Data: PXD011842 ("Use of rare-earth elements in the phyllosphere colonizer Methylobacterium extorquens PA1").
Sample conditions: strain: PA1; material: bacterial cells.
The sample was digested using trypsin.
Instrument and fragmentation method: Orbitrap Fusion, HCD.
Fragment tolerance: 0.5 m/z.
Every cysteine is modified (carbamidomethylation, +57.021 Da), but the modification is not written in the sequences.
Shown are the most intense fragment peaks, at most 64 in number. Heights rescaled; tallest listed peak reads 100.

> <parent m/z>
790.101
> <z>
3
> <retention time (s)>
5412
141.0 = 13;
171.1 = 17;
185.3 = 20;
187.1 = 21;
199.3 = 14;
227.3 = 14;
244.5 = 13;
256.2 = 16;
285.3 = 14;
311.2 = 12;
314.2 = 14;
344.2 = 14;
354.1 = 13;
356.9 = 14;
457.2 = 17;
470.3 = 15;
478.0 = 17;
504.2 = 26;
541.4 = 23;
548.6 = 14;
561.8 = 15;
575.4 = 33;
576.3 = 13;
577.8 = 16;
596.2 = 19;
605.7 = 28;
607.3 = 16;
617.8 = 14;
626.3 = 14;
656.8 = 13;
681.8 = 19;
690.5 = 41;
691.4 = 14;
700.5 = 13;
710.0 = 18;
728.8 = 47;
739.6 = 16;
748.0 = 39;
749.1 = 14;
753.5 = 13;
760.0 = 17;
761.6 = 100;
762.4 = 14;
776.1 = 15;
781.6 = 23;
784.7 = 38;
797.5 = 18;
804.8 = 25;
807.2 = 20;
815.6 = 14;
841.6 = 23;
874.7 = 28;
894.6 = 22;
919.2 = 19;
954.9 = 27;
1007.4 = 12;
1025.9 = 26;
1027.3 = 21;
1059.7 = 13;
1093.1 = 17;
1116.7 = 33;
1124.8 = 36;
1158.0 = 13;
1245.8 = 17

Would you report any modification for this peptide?
No modification to report.

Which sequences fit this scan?
LTEIDRIIAVQGNALADSLAER, very high

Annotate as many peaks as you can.
575.4 → y5
690.5 → y6
761.6 → y7
874.7 → y8
1059.7 → y10
1116.7 → y11
344.2 → b3
728.8 → b6
841.6 → b7
954.9 → b8
478.0 → b8^2
1025.9 → b9
1124.8 → b10
748.0 → b14^2
804.8 → b15^2
576.3 → y5 iso1
691.4 → y6 iso1
762.4 → y7 iso1

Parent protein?
Apolipoprotein A1/A4/E (TK0001_0848, A0A2N9AJV8), residues 1138 to 1159; number of other genes with the same peptide: 1.